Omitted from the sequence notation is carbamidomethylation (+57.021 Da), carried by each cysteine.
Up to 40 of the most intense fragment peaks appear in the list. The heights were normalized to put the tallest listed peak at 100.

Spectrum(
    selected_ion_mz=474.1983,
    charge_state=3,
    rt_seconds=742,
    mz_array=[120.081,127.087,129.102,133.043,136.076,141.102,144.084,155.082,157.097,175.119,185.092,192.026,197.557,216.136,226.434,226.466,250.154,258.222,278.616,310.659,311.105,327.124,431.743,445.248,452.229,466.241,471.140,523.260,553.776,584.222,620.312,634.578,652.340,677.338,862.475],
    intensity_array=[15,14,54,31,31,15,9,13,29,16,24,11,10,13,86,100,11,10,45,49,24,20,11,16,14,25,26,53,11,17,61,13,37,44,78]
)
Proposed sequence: YM(+15.99)CICGPGYQR
Confidence: 99%
PTMs: oxidation on M2; Share of listed intensity explained: 36%; Backbone bonds with an ion: 8 of 10; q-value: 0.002; Protein: Fibrillin-1 (FBN1, P35555); Organism: Homo sapiens; Neutral mass: 1419.573 Da; Termini: one end was not made by the enzyme; Residues the ladder does not order: Y1-M2, Y9-Q10
Fragment ions:
y1+: 175.119
y3+: 466.241
y4+: 523.260
y5+: 620.312
y5++: 310.659
y6+: 677.338
b2+: 311.105
b3+: 471.140
b4+: 584.222
immonium C(cam): 133.043
immonium Y: 136.076

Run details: The sample originates from Homo sapiens. Conditions of this sample: material: decellularized placental extracellular matrix. Digest: trypsin. Spectrometer: Orbitrap Exploris 480.